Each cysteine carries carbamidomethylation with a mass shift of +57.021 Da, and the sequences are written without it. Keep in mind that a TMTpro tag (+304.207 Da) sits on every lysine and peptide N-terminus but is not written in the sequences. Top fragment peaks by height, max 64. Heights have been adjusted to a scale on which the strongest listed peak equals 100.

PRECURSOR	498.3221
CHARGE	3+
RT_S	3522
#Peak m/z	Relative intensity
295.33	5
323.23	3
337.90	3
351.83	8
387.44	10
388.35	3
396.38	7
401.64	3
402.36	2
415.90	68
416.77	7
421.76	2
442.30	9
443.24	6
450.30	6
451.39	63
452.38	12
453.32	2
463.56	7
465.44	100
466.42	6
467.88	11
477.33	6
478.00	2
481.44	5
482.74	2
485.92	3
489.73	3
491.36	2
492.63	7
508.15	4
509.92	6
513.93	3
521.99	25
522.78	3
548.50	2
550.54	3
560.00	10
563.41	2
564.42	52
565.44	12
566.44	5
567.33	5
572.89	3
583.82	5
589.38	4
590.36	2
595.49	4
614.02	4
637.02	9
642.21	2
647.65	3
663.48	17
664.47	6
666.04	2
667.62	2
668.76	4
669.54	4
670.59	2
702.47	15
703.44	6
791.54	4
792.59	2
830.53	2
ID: HFLQVLK [0.99]
Formula: C59[13C]14H119N13[15N]4O15; Theoretical neutral mass: 1491.9423 Da; Precursor error: +1.5 ppm; Share of listed intensity explained: 65%; Backbone bonds with an ion: 6 of 6; Neutral mass: 1491.944 Da; Cleavage: one end was not made by the enzyme; Order not fixed by the main ion series: none
Matched peaks:
mz,ion
451.39,y1
564.42,y2
663.48,y3
791.54,y4
442.30,b1
589.38,b2
702.47,b3
830.53,b4
415.90,b4^2
465.44,b5^2
521.99,b6^2
452.38,y1 13C
565.44,y2 13C
664.47,y3 13C
703.44,b3 13C
792.59,y4 13C

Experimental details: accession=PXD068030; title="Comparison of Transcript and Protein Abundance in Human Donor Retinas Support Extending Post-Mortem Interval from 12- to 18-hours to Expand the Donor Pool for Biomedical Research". The sample originates from Homo sapiens. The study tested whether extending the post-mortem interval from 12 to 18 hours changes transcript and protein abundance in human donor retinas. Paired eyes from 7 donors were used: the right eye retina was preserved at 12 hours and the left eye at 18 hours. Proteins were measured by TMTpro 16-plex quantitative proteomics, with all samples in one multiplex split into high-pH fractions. Experimental condition: material: retina (macular punch inferior to fovea); mixed in multiplex: post-mortem interval 12 h and 18 h, 7 donors; fraction: high pH fraction 40% acetonitrile. Enzymatic digestion was performed using trypsin. Spectra were acquired by CID fragmentation; the instrument was Orbitrap Eclipse. Expect fragment mass errors of up to 0.5 m/z.